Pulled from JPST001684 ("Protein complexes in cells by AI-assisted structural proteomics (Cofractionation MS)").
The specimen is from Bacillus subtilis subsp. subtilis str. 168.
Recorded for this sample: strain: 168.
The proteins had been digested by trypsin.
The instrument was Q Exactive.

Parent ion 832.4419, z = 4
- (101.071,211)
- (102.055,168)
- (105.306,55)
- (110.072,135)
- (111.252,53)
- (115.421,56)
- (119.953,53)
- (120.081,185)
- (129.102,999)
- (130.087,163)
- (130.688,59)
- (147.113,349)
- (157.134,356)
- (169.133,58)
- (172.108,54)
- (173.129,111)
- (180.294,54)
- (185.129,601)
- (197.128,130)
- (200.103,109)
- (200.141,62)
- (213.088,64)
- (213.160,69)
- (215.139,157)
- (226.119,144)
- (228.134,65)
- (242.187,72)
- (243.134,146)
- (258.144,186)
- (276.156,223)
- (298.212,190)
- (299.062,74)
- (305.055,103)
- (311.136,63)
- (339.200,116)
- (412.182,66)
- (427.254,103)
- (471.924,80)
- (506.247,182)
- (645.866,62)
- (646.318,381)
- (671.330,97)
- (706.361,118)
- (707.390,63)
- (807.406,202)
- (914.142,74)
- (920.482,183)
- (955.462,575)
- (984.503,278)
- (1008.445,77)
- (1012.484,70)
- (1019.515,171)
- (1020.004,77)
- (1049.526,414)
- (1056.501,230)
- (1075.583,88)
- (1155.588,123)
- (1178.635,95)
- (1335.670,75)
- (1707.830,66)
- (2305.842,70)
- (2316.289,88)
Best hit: IALEHGVRPVVGTTGFSEADLKELTSLTEEK
Confidence in the match: 90%
Elemental formula: C146H240N38O50; Precursor error: -0.6 ppm; Intensity explained: 51%; Cleavages seen: 12 of 30; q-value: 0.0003; Species: Bacillus subtilis; Stretches of unproven order: I1-A2, H5-D20, S26-L27, T28-E29
Marked peaks: Imm-E (102.055) | Imm-H (110.072) | Imm-F (120.081) | y1-H2O (129.102) | y1-NH3 (130.087) | y1 (147.113) | a2 (157.134) | b2 (185.129) | y2-H2O (258.144) | y2 (276.156) | b3 (298.212) | b4 (427.254) | y4 (506.247) | y11²⁺ (645.866) | y6 (706.361) | b14-NH3²⁺ (707.390) | y7 (807.406) | y8 (920.482) | y9 (1049.526) | b21²⁺ (1075.583)